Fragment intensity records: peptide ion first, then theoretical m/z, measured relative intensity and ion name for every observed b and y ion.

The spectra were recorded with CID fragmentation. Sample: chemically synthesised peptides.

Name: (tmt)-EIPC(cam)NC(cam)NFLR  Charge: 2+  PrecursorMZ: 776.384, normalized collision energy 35
359.213 52 (b1)
435.271 2 (y3)
472.297 45 (b2)
540.739 3 (y8²⁺)
549.314 3 (y4)
569.350 1 (b3)
597.281 2 (y9²⁺)
709.345 4 (y5)
729.380 4 (b4)
823.388 5 (y6)
843.423 5 (b5)
983.419 4 (y7)
1003.454 4 (b6)
1080.471 100 (y8)
1117.497 4 (b7)
1193.555 24 (y9)
1264.565 5 (b8)
1377.649 6 (b9)

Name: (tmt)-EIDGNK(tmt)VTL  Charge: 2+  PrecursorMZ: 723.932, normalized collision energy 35
332.218 7 (y3)
359.213 15 (b1)
472.297 11 (b2)
544.829 11 (y8²⁺)
558.327 51 (b6²⁺)
587.324 83 (b3)
607.861 32 (b7²⁺)
644.345 16 (b4)
658.385 100 (b8²⁺)
689.476 6 (y4)
758.388 3 (b5)
803.519 5 (y5)
860.540 72 (y6)
975.567 12 (y7)
1088.651 12 (y8)
1115.646 16 (b6)

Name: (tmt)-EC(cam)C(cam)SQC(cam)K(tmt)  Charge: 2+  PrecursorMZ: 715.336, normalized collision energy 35
359.213 45 (b1)
376.276 31 (y1)
456.217 12 (y5²⁺)
519.243 26 (b2)
536.306 24 (y2)
664.365 37 (y3)
679.274 100 (b3)
751.397 50 (y4)
766.306 28 (b4)
894.365 53 (b5)
911.428 55 (y5)
1054.395 40 (b6)
1071.458 85 (y6)

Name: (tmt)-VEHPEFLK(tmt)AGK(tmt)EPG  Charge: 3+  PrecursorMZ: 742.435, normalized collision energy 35
329.239 11 (b1)
330.200 2 (y4²⁺)
411.221 5 (b5²⁺)
458.281 26 (b2)
484.756 8 (b6²⁺)
572.858 11 (y7²⁺)
595.340 32 (b3)
629.400 11 (y8²⁺)
659.393 5 (y4)
692.393 17 (b4)
702.934 45 (y9²⁺)
716.414 18 (y5)
719.927 69 (b8²⁺)
755.445 5 (b9²⁺)
767.456 6 (y10²⁺)
783.956 9 (b10²⁺)
787.451 20 (y6)
815.982 100 (y11²⁺)
821.435 12 (b5)
884.512 34 (y12²⁺)
949.033 32 (y13²⁺)
962.585 3 (b11²⁺)
968.504 6 (b6)
1027.106 14 (b12²⁺)
1081.588 5 (b7)
1144.709 6 (y7)
1404.861 2 (y9)
1630.957 2 (y11)

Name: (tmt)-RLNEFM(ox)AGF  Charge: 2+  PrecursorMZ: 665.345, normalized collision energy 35
223.108 7 (y2)
294.145 7 (y3)
371.724 24 (b4²⁺)
386.271 8 (b1)
441.180 6 (y4)
445.258 22 (b5²⁺)
499.355 7 (b2)
518.776 100 (b6²⁺)
554.295 67 (b7²⁺)
582.805 97 (b8²⁺)
588.249 12 (y5)
613.398 15 (b3)
742.441 44 (b4)
831.334 2 (y7)
889.509 26 (b5)
944.418 4 (y8)
1036.545 18 (b6)
1107.582 8 (b7)
1164.603 4 (b8)

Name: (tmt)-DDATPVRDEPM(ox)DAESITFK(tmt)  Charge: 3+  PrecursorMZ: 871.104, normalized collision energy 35
345.197 11 (b1)
376.276 22 (y1)
460.224 44 (b2)
523.344 11 (y2)
550.283 56 (b8²⁺)
614.804 33 (b9²⁺)
624.392 33 (y3)
632.309 11 (b4)
794.362 100 (b12²⁺)
814.390 11 (y12²⁺)
824.508 22 (y5)
828.430 33 (b6)
829.880 11 (b13²⁺)
894.401 11 (b14²⁺)
994.459 11 (b16²⁺)
1024.588 78 (y7)
1076.543 33 (y17²⁺)
1118.517 11 (b18²⁺)
1228.601 44 (b9)
1383.703 11 (y10)

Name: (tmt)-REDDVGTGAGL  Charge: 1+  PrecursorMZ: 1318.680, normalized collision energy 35
386.271 4 (b1)
515.314 5 (b2)
630.341 52 (b3)
745.368 100 (b4)
844.436 8 (b5)
901.458 4 (b6)
1002.505 3 (b7)
1059.527 5 (b8)
1130.564 6 (b9)
1187.585 12 (b10)

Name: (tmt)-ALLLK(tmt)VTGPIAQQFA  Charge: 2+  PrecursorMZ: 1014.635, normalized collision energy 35
301.207 2 (b1)
414.291 6 (b2)
527.375 7 (b3)
564.278 3 (y5)
599.420 3 (b7²⁺)
627.931 7 (b8²⁺)
640.460 7 (b4)
676.458 5 (b9²⁺)
694.909 1 (y11²⁺)
733.000 16 (b10²⁺)
751.451 1 (y12²⁺)
768.518 27 (b11²⁺)
774.414 8 (y7)
807.993 1 (y13²⁺)
831.436 10 (y8)
832.547 49 (b12²⁺)
864.535 4 (y14²⁺)
896.577 57 (b13²⁺)
932.484 10 (y9)
970.111 100 (b14²⁺)
997.717 29 (b5)
1031.552 2 (y10)
1096.786 20 (b6)
1197.833 20 (b7)
1254.855 16 (b8)
1351.908 1 (b9)
1388.810 7 (y11)
1464.992 7 (b10)
1501.894 4 (y12)
1536.029 9 (b11)
1614.978 3 (y13)
1664.088 5 (b12)
1728.062 1 (y14)

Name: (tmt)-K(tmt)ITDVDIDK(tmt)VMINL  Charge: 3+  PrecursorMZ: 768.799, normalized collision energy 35
246.145 6 (y2)
294.218 3 (b1²⁺)
350.760 6 (b2²⁺)
359.229 6 (y3)
401.284 12 (b3²⁺)
458.797 100 (b4²⁺)
508.331 9 (b5²⁺)
565.845 97 (b6²⁺)
587.428 6 (b1)
587.857 6 (y8²⁺)
589.338 6 (y5)
622.387 39 (b7²⁺)
679.900 82 (b8²⁺)
694.905 24 (y10²⁺)
700.512 12 (b2)
752.418 6 (y11²⁺)
858.529 27 (b9²⁺)
859.484 9 (y13²⁺)
908.063 48 (b10²⁺)
916.587 6 (b4)
946.596 30 (y6)
973.584 94 (b11²⁺)
1015.655 3 (b5)
1030.126 85 (b12²⁺)
1061.623 12 (y7)
1130.682 9 (b6)
1174.707 24 (y8)
1289.734 9 (y9)
1358.793 6 (b8)
1388.802 18 (y10)

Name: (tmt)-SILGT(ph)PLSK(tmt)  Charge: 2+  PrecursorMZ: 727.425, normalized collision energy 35
317.202 3 (b1)
376.276 7 (y1)
430.286 7 (b2)
463.308 6 (y2)
543.370 8 (b3)
600.392 8 (b4)
673.445 100 (y4)
781.406 2 (b5)
911.480 3 (y6)
991.543 3 (b7)
1024.564 2 (y7)

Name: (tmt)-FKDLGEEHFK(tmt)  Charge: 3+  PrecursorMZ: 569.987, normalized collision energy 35
330.705 25 (y3²⁺)
376.276 75 (y1)
377.239 25 (b1)
459.748 25 (y5²⁺)
460.258 12 (b6²⁺)
488.258 25 (y6²⁺)
523.344 100 (y2)
524.779 50 (b7²⁺)
544.801 75 (y7²⁺)
593.309 50 (b8²⁺)
620.361 62 (b3)
660.403 25 (y3)
666.843 38 (b9²⁺)
919.509 25 (b6)
1048.551 25 (b7)

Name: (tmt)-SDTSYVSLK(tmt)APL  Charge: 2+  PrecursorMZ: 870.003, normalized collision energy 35
317.202 2 (b1)
429.287 2 (y6²⁺)
432.229 12 (b2)
533.277 3 (b3)
620.309 5 (b4)
654.392 1 (y10²⁺)
657.450 7 (y4)
711.906 3 (y11²⁺)
720.411 86 (b9²⁺)
755.930 100 (b10²⁺)
770.534 4 (y5)
783.372 12 (b5)
804.456 7 (b11²⁺)
857.566 9 (y6)
882.441 5 (b6)
956.634 4 (y7)
969.473 5 (b7)
1082.557 2 (b8)
1119.698 3 (y8)
1206.729 2 (y9)
1307.777 9 (y10)
1422.804 2 (y11)
1510.852 2 (b10)

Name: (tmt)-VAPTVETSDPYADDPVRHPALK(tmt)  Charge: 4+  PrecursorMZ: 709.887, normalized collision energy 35
329.239 10 (b1)
376.276 9 (y1)
382.915 5 (y8³⁺)
397.758 2 (y5²⁺)
400.276 5 (b2)
421.257 4 (y9³⁺)
459.600 1 (y10³⁺)
475.809 2 (y6²⁺)
483.279 2 (y11³⁺)
489.360 8 (y2)
525.343 2 (y7²⁺)
537.633 2 (y12³⁺)
560.397 6 (y3)
569.984 93 (y13³⁺)
573.869 20 (y8²⁺)
598.376 10 (b4)
608.326 10 (y14³⁺)
631.383 12 (y9²⁺)
637.337 8 (y15³⁺)
657.450 10 (y4)
671.020 14 (y16³⁺)
688.896 32 (y10²⁺)
697.445 28 (b5)
724.415 7 (y11²⁺)
727.366 4 (b18³⁺)
747.057 2 (y18³⁺)
759.716 3 (b19³⁺)
780.739 2 (y19³⁺)
783.396 5 (b20³⁺)
794.509 1 (y5)
805.946 17 (y12²⁺)
813.090 1 (y20³⁺)
821.090 2 (b21³⁺)
826.487 14 (b6)
836.769 3 (y21³⁺)
854.473 100 (y13²⁺)
911.986 21 (y14²⁺)
927.535 4 (b7)
950.610 1 (y6)
955.502 17 (y15²⁺)
1006.026 13 (y16²⁺)
1014.567 4 (b8)
1022.015 2 (b17²⁺)
1070.547 5 (y17²⁺)
1090.545 12 (b18²⁺)
1129.594 24 (b9)
1261.758 3 (y9)
1575.774 1 (b13)
1690.801 1 (b14)

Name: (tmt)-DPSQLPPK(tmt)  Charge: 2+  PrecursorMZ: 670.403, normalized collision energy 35
345.197 42 (b1)
376.276 44 (y1)
442.250 1 (b2)
473.328 14 (y2)
529.282 4 (b3)
570.381 100 (y3)
657.341 32 (b4)
683.465 14 (y4)
770.425 78 (b5)
811.524 2 (y5)
867.477 3 (b6)
898.556 2 (y6)
995.609 52 (y7)